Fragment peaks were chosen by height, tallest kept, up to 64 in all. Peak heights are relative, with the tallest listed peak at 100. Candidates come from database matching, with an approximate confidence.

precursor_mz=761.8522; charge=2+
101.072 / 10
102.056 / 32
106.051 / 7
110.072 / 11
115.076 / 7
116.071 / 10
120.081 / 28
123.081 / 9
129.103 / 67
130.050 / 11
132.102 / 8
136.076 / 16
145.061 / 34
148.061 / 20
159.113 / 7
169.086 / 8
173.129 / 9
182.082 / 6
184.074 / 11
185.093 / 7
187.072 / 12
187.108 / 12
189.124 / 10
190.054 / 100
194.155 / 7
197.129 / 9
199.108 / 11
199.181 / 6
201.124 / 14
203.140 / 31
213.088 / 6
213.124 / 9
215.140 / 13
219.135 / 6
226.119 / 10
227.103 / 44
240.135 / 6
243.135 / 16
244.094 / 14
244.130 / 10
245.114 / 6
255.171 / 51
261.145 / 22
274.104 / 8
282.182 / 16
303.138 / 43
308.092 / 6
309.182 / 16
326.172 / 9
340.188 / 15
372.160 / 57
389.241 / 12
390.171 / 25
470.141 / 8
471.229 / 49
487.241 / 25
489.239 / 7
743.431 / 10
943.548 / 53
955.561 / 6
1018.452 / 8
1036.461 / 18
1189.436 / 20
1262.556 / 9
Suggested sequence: EGENYSKEVPEIE, 90%
Mass error: +4.2 ppm | Matched intensity: 16% | Backbone bonds with an ion: 4 of 12 | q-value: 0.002 | From protein: Proenkephalin-A (Penk, P22005) | Species: Mus musculus | Measured neutral mass: 1521.690 Da | Residues whose order the peaks leave open: E1-G2, E3-V9, P10-E11
Peaks accounted for:
- y1, 148.061
- y2, 261.145
- y4, 487.241
- b2, 187.072
- b9, 1036.461
- b11, 1262.556
- y1-H2O, 130.050
- y2-H2O, 243.135
- b9-H2O, 1018.452
- a1, 102.056
- immonium Y, 136.076

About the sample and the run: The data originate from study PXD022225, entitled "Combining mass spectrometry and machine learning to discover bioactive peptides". Sample from Mus musculus. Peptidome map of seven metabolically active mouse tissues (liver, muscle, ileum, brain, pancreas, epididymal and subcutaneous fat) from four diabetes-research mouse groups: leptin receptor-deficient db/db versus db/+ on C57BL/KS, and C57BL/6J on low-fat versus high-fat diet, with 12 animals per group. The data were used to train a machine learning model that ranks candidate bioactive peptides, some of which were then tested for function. Conditions of this sample: material: brain; strain: C57BL/KS; genotype: Lepr db/+; health: lean control; time: age 15 weeks. Digestion protocol: none (no protease). Ions fragmented via HCD.